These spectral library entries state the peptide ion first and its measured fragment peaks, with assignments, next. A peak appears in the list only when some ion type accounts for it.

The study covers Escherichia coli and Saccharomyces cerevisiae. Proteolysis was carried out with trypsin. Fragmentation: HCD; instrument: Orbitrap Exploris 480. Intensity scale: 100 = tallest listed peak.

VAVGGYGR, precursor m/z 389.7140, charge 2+
129.10 3 internal VG-CO
136.08 4 immonium Y
143.12 70 a2+
157.10 4 internal VG
158.09 4 y1-NH3+
171.11 57 b2+
172.11 5 b2+ iso1
175.12 8 y1+
214.12 3 internal VGG
215.11 6 y2-NH3+
232.14 2 y2+
270.18 3 b3+
285.15 2 internal AVGG
304.66 3 y6++
378.18 4 y3-NH3+
395.20 3 y3+
435.20 2 y4-NH3+
452.22 15 y4+
492.22 5 y5-NH3+
509.25 100 y5+
591.29 2 y6-NH3+
608.31 82 y6+
679.35 43 y7+
Probability: 0.99

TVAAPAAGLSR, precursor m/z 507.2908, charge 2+
141.10 3 internal AP-CO
169.10 4 internal AP
173.13 100 a2+
175.12 5 y1+
201.12 51 b2+
240.14 2 internal AAP
242.15 2 internal VAA
254.15 4 b3-H2O+
272.16 38 b3+
297.16 3 internal PAAG
315.20 3 a4+
336.20 21 y7++
343.20 4 b4+
432.26 6 y4+
503.30 7 y5+
574.33 8 y6+
654.36 5 y7-NH3+
671.38 83 y7+
742.42 18 y8+
813.46 87 y9+
Probability: 0.99

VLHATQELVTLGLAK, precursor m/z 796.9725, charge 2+
129.10 34 y1-H2O+
130.09 18 y1-NH3+
147.11 39 y1+
200.14 15 y2-H2O+
218.15 32 y2+
331.23 11 y3+
332.21 15 b3-H2O+
350.22 100 b3+
388.25 29 y4+
421.25 31 b4+
504.29 43 b5-H2O+
522.31 13 b5+
602.38 24 y6+
681.89 23 y13-H2O++
682.38 23 y13-NH3++
690.90 90 y13++
701.46 13 y7+
788.47 13 parent-NH3++
814.53 18 y8+
892.48 23 b8+
991.55 14 b9+
1071.63 19 y10+
1092.59 17 b10+
1172.70 55 y11+
1243.73 53 y12+
Probability: 0.99

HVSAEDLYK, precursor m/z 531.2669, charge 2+
129.10 28 y1-H2O+
130.09 20 y1-NH3+
136.08 50 immonium Y
147.11 42 y1+
209.14 100 a2+
237.13 70 b2+
310.18 31 y2+
423.26 12 y3+
522.26 5 parent-H2O++
524.24 7 b5+
538.29 5 y4+
639.28 32 b6+
667.33 5 y5+
724.37 10 a7+
738.36 5 y6+
752.36 28 b7+
825.40 62 y7+
924.46 26 y8+
Probability: 0.99